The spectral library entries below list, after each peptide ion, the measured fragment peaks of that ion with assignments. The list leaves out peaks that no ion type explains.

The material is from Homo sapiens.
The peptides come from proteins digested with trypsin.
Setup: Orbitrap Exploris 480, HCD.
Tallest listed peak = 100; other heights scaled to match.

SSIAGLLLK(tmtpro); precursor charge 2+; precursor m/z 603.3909
147.076; 4 a2
175.071; 4 b2
185.128; 6 int(IA)
199.180; 5 int(LL-CO)
201.123; 6 int(SI)
227.175; 4 int(LL)
242.149; 25 int(IAG)
270.144; 33 b3-H2O
272.160; 3 int(SIA)
284.196; 4 int(GLL)
288.155; 10 b3
305.214; 19 whole tag
329.182; 5 int(SIAG)
355.234; 9 int(IAGL)
359.192; 4 b4
388.218; 7 a5
398.203; 22 b5-H2O
416.213; 9 b5
451.319; 96 y1
501.302; 8 a6
511.287; 8 b6-H2O
529.298; 3 b6
564.403; 100 y2
677.487; 61 y3
790.569; 10 y4
847.591; 32 y5
918.629; 10 y6
Certainty: near certain, 99%

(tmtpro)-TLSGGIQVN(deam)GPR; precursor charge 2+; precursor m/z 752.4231
112.087; 2 imm(R-NH3)
155.081; 4 int(GP)
158.092; 3 y1-NH3
175.119; 15 y1
255.145; 6 y2-NH3
272.171; 5 y2
305.214; 19 whole tag
312.167; 5 y3-NH3
329.193; 100 y3
406.261; 6 b1
426.208; 2 y4-H2O
427.193; 5 y4-NH3
444.220; 16 y4
519.346; 3 b2
606.378; 3 b3
663.400; 2 b4
720.419; 6 b5
743.419; 4 parent-H2O(2+)
805.508; 3 a6
833.506; 7 b6
898.474; 2 y9
961.561; 10 b7
985.508; 2 y10
1060.632; 3 b8
1098.590; 4 y11
1175.660; 11 b9
Certainty: near certain, 99%

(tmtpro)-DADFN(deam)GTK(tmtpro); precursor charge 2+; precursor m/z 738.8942
120.081; 3 imm(F)
305.214; 22 whole tag
420.240; 51 b1
451.319; 38 y1
463.282; 4 a2
491.277; 14 b2
552.367; 11 y2
591.378; 4 y3-H2O
606.304; 74 b3
609.387; 99 y3
724.415; 23 y4
725.377; 7 a4
729.888; 10 parent-H2O(2+)
753.375; 14 b4
853.471; 3 y5-H2O
868.398; 100 b5
871.482; 42 y5
925.419; 17 b6
986.509; 11 y6
998.475; 7 a7
1008.459; 5 b7-H2O
1026.468; 19 b7
1057.546; 28 y7
Certainty: near certain, 99%

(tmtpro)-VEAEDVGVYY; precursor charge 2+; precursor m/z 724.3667
136.075; 100 imm(Y)
157.097; 2 int(VG)
182.081; 6 y1
187.107; 3 int(DV-CO)
201.086; 2 int(EA)
215.102; 2 int(DV)
235.144; 3 int(VY-CO)
245.076; 2 int(ED)
263.139; 1 int(VY)
272.124; 1 int(DVG)
305.214; 9 whole tag
316.113; 3 int(AED)
345.144; 18 y2
376.286; 3 a1
404.282; 13 b1
505.328; 1 a2
533.324; 17 b2
586.352; 2 b3-H2O
604.360; 14 b3
705.410; 1 a4
733.404; 13 b4
830.419; 5 b5-H2O
848.430; 75 b5
919.506; 2 a6
947.499; 14 b6
986.512; 2 b7-H2O
1004.520; 62 b7
1075.593; 5 a8
1103.590; 8 b8
Certainty: near certain, 99%